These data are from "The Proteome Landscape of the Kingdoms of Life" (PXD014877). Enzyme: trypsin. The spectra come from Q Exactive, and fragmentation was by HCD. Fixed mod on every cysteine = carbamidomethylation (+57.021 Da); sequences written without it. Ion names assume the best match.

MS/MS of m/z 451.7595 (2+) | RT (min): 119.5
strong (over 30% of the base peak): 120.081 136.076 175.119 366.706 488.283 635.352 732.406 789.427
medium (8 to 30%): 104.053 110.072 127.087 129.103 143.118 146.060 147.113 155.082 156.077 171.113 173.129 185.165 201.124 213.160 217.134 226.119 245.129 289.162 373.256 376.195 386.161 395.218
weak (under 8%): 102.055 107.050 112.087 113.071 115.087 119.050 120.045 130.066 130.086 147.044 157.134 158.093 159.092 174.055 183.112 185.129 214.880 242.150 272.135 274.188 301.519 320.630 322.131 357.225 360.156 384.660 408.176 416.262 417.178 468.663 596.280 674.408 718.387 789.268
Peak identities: 112.087 -> imm. R-NH3; 120.081 -> imm. F; 127.087 -> internal-GP-CO; 143.118 -> a2; 155.082 -> internal-GP; 158.093 -> y1-NH3; 171.113 -> b2; 175.119 -> y1; 217.134 -> internal-PF-CO; 245.129 -> internal-PF; 274.188 -> y2; 360.156 -> internal-PFD; 366.706 -> y6++; 373.256 -> y3; 395.218 -> y7++; 417.178 -> internal-GPFD; 488.283 -> y4; 635.352 -> y5; 732.406 -> y6; 789.427 -> y7
Top hit: LGPFDVVR (99%)
Modified residues: none
Calculated mass: 901.5022 Da
Neutral mass: 901.504 Da